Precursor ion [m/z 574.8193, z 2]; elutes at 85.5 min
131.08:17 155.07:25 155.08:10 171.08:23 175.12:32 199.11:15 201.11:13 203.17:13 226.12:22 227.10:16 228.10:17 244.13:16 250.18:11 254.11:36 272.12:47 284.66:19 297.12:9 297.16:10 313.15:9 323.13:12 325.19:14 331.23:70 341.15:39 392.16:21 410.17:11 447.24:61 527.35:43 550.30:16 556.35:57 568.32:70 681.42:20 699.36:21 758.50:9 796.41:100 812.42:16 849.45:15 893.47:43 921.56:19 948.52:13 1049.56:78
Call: (+28.03)-ATVALDEVFR
Estimated confidence: low
Precursor neutral mass: 1147.624 Da
Fragment annotation:
- y1, 175.12
- y4, 550.30
- y7, 849.45
- y8, 948.52
- y9, 1049.56

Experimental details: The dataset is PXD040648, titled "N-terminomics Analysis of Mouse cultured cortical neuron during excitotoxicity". Species: Mus musculus. Sample details: strain: C57BL/6; material: primary cortical neurons (embryonic, 7 days in vitro); medium: neurobasal medium with B27; extract: N-terminal peptide enrichment (TAILS); fraction: fraction 1. The digesting enzyme was trypsin. MS2 spectra: HCD, acquired on LTQ Orbitrap.